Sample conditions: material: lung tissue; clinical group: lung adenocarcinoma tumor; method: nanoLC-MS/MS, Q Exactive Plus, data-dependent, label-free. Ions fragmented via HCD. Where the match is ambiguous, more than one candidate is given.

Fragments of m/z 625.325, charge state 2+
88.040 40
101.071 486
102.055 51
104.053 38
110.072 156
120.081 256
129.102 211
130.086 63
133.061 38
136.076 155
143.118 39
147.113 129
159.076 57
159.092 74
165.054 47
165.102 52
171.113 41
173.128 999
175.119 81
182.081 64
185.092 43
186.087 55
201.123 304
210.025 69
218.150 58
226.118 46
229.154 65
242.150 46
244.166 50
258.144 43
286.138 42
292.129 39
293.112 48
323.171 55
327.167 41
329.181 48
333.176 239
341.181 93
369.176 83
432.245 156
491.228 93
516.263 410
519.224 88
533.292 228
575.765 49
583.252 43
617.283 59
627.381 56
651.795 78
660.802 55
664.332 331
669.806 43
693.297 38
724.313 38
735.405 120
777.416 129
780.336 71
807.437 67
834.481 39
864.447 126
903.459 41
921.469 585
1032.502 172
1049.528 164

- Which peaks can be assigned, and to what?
  101.071 imm(Q) | 102.055 imm(E) | 104.053 imm(M) | 129.102 y1-H2O+ | 130.086 y1-NH3+ | 147.113 y1+ | 173.128 a2+ | 186.087 int QG | 201.123 b2+ | 242.150 int LQ | 258.144 y2-H2O+ | 286.138 int VGE | 329.181 b3+ | 333.176 y3+ | 369.176 b4-NH3+ | 432.245 y4+ | 516.263 y5-NH3+ | 533.292 y5+ | 664.332 y6+ | 777.416 y7+ | 864.447 y8+ | 903.459 y9-H2O+ | 921.469 y9+ | 1032.502 y10-NH3+ | 1049.528 y10+

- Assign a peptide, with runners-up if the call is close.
  SLQGSIMTVGEK
Estimated confidence: 0.99

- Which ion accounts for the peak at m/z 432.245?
  The peak at m/z 432.245 is assigned to y4+, which represents the last 4 residues (VGEK), charge 1+.

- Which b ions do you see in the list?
  b2 and b3.

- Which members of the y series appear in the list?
  y1, y3, y4, y5, y6, y7, y8, y9 and y10.